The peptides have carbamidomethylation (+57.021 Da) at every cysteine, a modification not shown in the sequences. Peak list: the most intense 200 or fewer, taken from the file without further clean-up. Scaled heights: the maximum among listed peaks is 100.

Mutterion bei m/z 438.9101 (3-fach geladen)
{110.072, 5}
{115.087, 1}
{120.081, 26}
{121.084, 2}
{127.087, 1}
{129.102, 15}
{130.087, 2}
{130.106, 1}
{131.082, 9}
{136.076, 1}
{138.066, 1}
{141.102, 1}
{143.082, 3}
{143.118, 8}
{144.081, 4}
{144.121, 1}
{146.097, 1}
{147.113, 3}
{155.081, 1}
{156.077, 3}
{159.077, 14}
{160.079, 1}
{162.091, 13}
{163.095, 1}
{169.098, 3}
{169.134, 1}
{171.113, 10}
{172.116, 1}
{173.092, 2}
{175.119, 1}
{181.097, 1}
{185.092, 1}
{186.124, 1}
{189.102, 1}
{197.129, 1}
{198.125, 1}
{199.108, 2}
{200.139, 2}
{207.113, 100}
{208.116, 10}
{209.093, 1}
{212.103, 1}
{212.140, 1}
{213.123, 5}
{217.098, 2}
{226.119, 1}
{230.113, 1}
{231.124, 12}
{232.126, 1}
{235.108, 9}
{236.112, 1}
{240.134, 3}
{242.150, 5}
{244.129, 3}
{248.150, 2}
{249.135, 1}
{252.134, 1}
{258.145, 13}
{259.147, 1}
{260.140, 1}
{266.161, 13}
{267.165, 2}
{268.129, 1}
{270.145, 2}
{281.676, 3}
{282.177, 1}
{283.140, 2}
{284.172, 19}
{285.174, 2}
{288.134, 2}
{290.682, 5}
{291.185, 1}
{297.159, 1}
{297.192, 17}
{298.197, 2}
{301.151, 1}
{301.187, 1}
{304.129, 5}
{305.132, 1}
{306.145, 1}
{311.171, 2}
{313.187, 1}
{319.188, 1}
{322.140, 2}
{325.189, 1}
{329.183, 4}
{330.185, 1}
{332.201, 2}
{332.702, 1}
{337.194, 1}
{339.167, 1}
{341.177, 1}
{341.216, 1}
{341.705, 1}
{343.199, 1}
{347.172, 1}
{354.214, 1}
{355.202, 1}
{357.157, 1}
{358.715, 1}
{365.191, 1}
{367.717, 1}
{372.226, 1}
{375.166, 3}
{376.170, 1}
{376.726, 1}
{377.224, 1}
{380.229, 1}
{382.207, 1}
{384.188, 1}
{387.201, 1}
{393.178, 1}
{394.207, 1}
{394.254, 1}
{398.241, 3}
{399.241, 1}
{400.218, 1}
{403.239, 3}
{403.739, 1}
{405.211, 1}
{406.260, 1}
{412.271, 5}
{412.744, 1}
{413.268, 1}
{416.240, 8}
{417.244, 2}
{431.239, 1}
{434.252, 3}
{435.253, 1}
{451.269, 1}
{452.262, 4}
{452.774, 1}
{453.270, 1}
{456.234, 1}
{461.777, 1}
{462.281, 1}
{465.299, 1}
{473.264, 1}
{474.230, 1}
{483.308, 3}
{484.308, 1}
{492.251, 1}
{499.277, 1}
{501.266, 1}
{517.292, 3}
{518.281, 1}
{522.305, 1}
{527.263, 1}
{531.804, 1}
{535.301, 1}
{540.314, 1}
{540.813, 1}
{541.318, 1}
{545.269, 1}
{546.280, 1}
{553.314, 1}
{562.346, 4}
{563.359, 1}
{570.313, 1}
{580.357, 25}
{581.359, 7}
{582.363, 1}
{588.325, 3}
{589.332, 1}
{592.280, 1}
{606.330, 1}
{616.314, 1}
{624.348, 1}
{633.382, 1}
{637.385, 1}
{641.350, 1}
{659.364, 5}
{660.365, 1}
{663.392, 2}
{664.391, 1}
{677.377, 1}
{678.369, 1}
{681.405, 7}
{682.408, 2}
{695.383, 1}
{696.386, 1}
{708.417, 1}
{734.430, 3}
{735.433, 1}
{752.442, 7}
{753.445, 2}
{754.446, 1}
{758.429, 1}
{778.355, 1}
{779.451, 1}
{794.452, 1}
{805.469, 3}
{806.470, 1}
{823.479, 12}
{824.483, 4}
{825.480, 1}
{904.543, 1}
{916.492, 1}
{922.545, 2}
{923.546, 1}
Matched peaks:
147.113 → y1
284.172 → y2
412.271 → y3
483.308 → y4
580.357 → y5
290.682 → y5++
681.405 → y6
752.442 → y7
376.726 → y7++
823.479 → y8
922.545 → y9
461.777 → y9++
235.108 → b2
322.140 → b3
393.178 → b4
129.102 → y1-H2O
130.087 → y1-NH3
266.161 → y2-H2O
394.254 → y3-H2O
198.125 → y3-NH3++
663.392 → y6-H2O
332.201 → y6-H2O++
734.430 → y7-H2O
367.717 → y7-H2O++
805.469 → y8-H2O
403.239 → y8-H2O++
904.543 → y9-H2O
452.774 → y9-H2O++
531.804 → y11-H2O++
217.098 → b2-H2O
304.129 → b3-H2O
375.166 → b4-H2O
545.269 → b6-H2O
616.314 → b7-H2O
207.113 → a2
115.087 → AA-CO internal
131.082 → SA-CO internal
141.102 → PA-CO internal
143.082 → AA internal
143.118 → AV-CO internal
155.081 → AT-H2O internal
159.077 → SA internal
169.098 → PA internal
171.113 → AV internal
173.092 → AT internal
181.097 → TP-H2O internal
199.108 → TP internal
200.139 → AK internal
226.119 → AAT-H2O internal
240.134 → SAV-H2O internal
242.150 → AVA internal
244.129 → AAT internal
252.134 → ATP-H2O internal
258.145 → SAV internal
270.145 → ATP internal
288.134 → FSA-H2O internal
297.192 → PAK internal
306.145 → FSA internal
313.187 → AVAA internal
329.183 → SAVA internal
343.199 → VAAT internal
398.241 → TPAK internal
405.211 → FSAV internal
434.252 → PAKH internal
110.072 → imm(H)
120.081 → imm(F)
121.084 → imm(F) 13C
130.106 → y1-H2O 13C
144.121 → AV-CO internal 13C
160.079 → SA internal 13C
172.116 → AV internal 13C
208.116 → a2 13C
236.112 → b2 13C
259.147 → SAV internal 13C
267.165 → y2-H2O 13C
285.174 → y2 13C
291.185 → y5++ 13C
298.197 → PAK internal 13C
305.132 → b3-H2O 13C
330.185 → SAVA internal 13C
332.702 → y6-H2O++ 13C
376.170 → b4-H2O 13C
399.241 → TPAK internal 13C
403.739 → y8-H2O++ 13C
435.253 → PAKH internal 13C
462.281 → y9++ 13C
484.308 → y4 13C
581.359 → y5 13C
582.363 → y5 13C2
664.391 → y6-H2O 13C
682.408 → y6 13C
735.433 → y7-H2O 13C
753.445 → y7 13C
754.446 → y7 13C2
806.470 → y8-H2O 13C
824.483 → y8 13C
825.480 → y8 13C2
923.546 → y9 13C
Candidates, best first: {"SFSAVAATPAKHK": "high"}
Intensity explained: 77%
Cleavages seen: 11 of 12
Order taken from the database: S1-F2

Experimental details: The sample: run type: standard. Fragmented by HCD. Sample: chemically synthesised peptides.